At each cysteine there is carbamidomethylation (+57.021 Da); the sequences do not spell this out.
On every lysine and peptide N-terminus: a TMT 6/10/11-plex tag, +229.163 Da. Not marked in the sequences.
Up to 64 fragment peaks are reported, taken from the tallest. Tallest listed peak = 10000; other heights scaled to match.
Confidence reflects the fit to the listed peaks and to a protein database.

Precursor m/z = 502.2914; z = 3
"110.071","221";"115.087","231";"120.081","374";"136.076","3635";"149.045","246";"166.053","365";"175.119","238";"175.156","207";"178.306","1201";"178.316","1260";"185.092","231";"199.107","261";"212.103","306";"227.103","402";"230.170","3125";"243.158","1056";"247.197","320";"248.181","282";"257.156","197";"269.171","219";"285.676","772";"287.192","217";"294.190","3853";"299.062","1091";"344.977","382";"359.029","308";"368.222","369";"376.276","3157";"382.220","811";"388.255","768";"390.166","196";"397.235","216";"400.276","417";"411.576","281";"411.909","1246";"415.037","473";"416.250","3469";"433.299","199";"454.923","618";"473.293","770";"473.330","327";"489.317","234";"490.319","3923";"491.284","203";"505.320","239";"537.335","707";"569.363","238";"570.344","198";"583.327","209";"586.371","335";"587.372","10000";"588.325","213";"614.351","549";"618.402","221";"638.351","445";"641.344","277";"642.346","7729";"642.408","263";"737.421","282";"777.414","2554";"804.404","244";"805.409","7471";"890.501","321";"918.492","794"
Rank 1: WPEYIPNK (0.65); or WPEYLPNK (0.35)
Fragment ions for the first candidate: immonium Y (136.076); int. PE-CO (199.107); int. PN (212.103); int. PE (227.103); intact tag (230.170); y3-NH3^2 (285.676); y3^2 (294.190); y1 (376.276); a1 (388.255); int. PEY (390.166); b1 (416.250); y2-NH3 (473.293); y2 (490.319); y3-H2O (569.363); y3-NH3 (570.344); y3 (587.372); a3 (614.351); b3 (642.346); a4 (777.414); b4 (805.409); a5 (890.501); b5 (918.492)

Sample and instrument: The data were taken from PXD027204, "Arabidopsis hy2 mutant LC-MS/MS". Sample: Arabidopsis thaliana. Sample conditions: strain: Col-4; material: seedlings; genotype: wild type; medium: half-strength Murashige and Skoog, 1% sucrose, agar; fraction: 5. The protein sample was treated with trypsin for digestion. Recorded with HCD fragmentation (instrument: Orbitrap Fusion Lumos).